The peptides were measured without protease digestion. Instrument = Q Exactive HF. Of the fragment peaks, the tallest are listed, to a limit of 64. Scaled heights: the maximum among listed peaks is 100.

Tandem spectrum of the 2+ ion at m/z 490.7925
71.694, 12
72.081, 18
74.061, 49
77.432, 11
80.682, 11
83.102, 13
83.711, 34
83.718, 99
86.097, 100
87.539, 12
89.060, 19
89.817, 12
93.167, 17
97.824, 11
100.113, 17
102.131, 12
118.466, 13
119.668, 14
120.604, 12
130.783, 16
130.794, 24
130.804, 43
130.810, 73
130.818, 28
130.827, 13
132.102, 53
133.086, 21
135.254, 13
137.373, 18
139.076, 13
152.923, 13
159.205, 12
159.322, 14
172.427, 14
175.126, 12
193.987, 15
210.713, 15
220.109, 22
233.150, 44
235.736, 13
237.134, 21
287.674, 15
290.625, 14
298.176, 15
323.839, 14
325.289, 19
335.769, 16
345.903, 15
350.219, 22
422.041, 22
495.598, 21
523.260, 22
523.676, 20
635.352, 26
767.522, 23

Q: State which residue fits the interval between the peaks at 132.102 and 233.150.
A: The spacing of 101.048 matches threonine (T), whose residue mass is 101.048.

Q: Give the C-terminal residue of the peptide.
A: Residue: leucine or isoleucine (L/I).

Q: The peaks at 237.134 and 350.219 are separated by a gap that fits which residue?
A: Difference 113.085, in line with leucine or isoleucine (L/I) (residue mass 113.084).

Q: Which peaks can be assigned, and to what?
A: y1 +L at 132.102, y2 +T at 233.150, b2 +VH at 237.134, b3 +I at 350.219, b6 +LDG at 635.352, imm(V) at 72.081, imm(T) at 74.061, imm(L/I) at 86.097

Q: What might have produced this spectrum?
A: VHILDGLTL
Estimated probability: 99%

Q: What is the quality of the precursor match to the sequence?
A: theoretical_mz=490.7924; error=+0.2 ppm.